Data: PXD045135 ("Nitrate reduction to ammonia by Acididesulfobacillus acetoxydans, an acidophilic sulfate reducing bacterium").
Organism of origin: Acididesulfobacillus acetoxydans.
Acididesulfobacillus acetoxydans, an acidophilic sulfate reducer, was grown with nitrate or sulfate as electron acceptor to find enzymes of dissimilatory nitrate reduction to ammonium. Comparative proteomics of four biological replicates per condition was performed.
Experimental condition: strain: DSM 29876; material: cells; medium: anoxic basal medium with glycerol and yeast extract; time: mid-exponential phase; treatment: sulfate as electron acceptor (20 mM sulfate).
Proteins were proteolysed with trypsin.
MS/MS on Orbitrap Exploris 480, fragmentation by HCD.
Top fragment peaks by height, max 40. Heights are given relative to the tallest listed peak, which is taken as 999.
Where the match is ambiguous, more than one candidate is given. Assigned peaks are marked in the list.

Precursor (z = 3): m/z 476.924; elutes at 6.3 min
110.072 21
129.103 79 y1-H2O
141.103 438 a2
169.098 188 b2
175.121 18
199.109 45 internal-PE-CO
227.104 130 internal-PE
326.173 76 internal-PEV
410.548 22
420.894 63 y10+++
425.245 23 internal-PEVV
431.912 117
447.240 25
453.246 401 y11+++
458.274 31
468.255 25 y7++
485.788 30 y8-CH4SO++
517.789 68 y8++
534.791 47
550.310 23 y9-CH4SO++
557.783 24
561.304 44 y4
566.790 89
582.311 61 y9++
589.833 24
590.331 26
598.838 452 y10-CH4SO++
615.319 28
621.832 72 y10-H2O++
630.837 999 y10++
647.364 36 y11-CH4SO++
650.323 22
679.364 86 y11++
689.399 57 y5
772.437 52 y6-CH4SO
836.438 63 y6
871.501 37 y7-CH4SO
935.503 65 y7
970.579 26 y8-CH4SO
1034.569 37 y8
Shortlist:
#1 APPEVVM(ox)KEREK	99%
Mods: oxidation on M7 | Chemical formula: C61H105N17O20S | Share of listed intensity explained: 88% | Bonds covered: 8 of 11 | Protein: Valine--tRNA ligase (valS, A0A8S0XA20) | Measured neutral mass: 1427.750 Da